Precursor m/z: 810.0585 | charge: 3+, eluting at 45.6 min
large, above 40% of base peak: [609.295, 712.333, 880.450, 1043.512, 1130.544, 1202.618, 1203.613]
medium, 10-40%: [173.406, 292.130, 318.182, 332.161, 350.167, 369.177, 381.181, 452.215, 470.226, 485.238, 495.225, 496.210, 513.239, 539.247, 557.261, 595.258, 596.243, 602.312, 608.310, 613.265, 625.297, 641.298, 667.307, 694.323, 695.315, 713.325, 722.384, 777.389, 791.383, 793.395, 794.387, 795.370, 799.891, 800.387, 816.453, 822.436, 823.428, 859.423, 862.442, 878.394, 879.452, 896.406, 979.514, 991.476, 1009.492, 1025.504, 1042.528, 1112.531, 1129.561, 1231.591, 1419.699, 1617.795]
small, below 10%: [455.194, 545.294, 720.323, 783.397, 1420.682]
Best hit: VSYYQAVPTSTTSYGTIIN[Deamidated]SM[Oxidation]K - almost certain, 98%
Mods: deamidation on N19 and oxidation on M21 | Monoisotopic mass: 2427.1516 Da | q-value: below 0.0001 | Protein's organism: Ferrimicrobium acidiphilum
Annotation: [(381.181, "y3"), (496.210, "y4"), (609.295, "y5"), (722.384, "y6"), (823.428, "y7"), (880.450, "y8"), (1043.512, "y9"), (1130.544, "y10"), (1231.591, "y11"), (1617.795, "y15"), (350.167, "b3"), (513.239, "b4"), (641.298, "b5"), (712.333, "b6"), (1009.492, "b9"), (545.294, "y5-CH4SO"), (816.453, "y8-CH4SO"), (862.442, "y8-H2O"), (979.514, "y9-CH4SO"), (1025.504, "y9-H2O"), (1112.531, "y10-H2O"), (557.261, "y10-NH3 2+"), (800.387, "y15-H2O 2+"), (332.161, "b3-H2O"), (495.225, "b4-H2O"), (694.323, "b6-H2O"), (695.315, "b6-NH3"), (793.395, "b7-H2O"), (794.387, "b7-NH3"), (292.130, "internal YQ"), (455.194, "internal YYQ")]

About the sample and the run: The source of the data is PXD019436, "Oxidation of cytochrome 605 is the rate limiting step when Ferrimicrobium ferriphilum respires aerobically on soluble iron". The sample derives from Ferrimicrobium acidiphilum DSM 19497. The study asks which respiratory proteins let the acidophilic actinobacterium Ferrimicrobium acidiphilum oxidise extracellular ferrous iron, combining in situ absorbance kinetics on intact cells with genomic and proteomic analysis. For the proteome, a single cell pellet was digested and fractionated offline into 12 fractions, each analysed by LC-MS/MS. The sample: strain: DSM 19497; material: cells. Proteolysis: trypsin. The spectra come from Orbitrap Fusion, and fragmentation was by HCD.